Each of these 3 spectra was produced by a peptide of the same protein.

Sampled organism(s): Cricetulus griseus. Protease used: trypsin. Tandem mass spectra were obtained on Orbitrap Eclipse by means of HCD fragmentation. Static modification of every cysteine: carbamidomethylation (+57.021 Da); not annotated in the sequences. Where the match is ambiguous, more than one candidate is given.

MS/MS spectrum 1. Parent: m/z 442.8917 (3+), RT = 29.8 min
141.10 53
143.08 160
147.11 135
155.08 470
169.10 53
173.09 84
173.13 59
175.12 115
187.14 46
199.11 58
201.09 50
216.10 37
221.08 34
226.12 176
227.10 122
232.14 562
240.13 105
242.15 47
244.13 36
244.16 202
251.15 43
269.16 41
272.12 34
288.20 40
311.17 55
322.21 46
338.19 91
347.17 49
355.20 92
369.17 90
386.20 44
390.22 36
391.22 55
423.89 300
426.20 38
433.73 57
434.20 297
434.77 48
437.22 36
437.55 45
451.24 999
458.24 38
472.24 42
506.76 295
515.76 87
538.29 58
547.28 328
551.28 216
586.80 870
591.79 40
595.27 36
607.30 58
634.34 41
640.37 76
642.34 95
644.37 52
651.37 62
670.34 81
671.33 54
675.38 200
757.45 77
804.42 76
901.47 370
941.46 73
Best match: GPAAEPEKLSDGR
Match confidence: 99%
Peak identities:
ion	m/z
int(PA-CO)	141.10
int(AA)	143.08
b2	155.08
int(PA)	169.10
int(AE-CO)	173.09
y1	175.12
int(EP-CO)	199.11
int(AE)	201.09
b3	226.12
int(EP)	227.10
y2	232.14
int(PAA)	240.13
int(AAE)	272.12
y6(2+)	338.19
y3	347.17
int(PEK)	355.20
int(PAAE)	369.17
y12(3+)	423.89
b5	426.20
y4	434.20
parent-NH3(3+)	437.22
parent-NH3(3+) M+1	437.55
y8(2+)	451.24
y9-H2O(2+)	506.76
y9(2+)	515.76
y5	547.28
y10(2+)	551.28
y11(2+)	586.80
int(PAAEPE)	595.27
int(PEKLSD)	670.34
y6	675.38
y7	804.42
y8	901.47

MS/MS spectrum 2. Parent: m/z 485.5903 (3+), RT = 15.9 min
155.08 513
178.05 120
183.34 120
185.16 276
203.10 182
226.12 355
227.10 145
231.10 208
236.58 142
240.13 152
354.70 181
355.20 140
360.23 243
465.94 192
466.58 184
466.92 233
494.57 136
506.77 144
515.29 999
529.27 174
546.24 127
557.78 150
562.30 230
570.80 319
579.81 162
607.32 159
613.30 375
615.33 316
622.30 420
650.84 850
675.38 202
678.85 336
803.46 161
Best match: GPAAEPEKLSDGRK
Match confidence: 99%
Peak identities:
ion	m/z
b2	155.08
b3	226.12
int(EP)	227.10
int(PAA)	240.13
int(PEK)	355.20
y3	360.23
y13(3+)	466.58
y9-NH3(2+)	506.77
y9(2+)	515.29
y5	562.30
y10-H2O(2+)	570.80
y10(2+)	579.81
y11(2+)	615.33
y12(2+)	650.84
y6	675.38
y7	803.46

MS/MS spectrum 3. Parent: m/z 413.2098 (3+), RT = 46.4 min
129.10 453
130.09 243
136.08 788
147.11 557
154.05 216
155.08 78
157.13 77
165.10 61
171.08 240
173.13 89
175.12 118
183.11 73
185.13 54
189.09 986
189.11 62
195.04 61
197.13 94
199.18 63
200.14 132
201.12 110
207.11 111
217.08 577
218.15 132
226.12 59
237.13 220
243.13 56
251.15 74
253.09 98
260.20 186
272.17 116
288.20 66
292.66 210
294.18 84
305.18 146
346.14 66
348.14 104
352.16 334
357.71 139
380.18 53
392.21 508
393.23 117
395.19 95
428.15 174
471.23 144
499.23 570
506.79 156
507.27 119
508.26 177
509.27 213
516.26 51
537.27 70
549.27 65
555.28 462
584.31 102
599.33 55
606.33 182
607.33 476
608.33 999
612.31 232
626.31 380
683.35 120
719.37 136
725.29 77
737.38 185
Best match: VHDFIAYSSAK
Match confidence: 99%
Peak identities:
ion	m/z
y1-H2O	129.10
y1-NH3	130.09
imm(Y)	136.08
y1	147.11
y2-H2O	200.14
y2-NH3	201.12
y2	218.15
b2	237.13
y3	305.18
b3	352.16
y4	392.21
a4	471.23
b4	499.23
y5-H2O	537.27
y5	555.28
b5	612.31
y6	626.31
b6	683.35

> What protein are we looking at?
IKBKB interacting protein (Ikbip, G3I2N0).

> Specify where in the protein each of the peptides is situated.
GPAAEPEKLSDGR (14-26), GPAAEPEKLSDGRK (14-27), VHDFIAYSSAK (345-355).

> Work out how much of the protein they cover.
The covered part amounts to 25 of 373 residues (7%).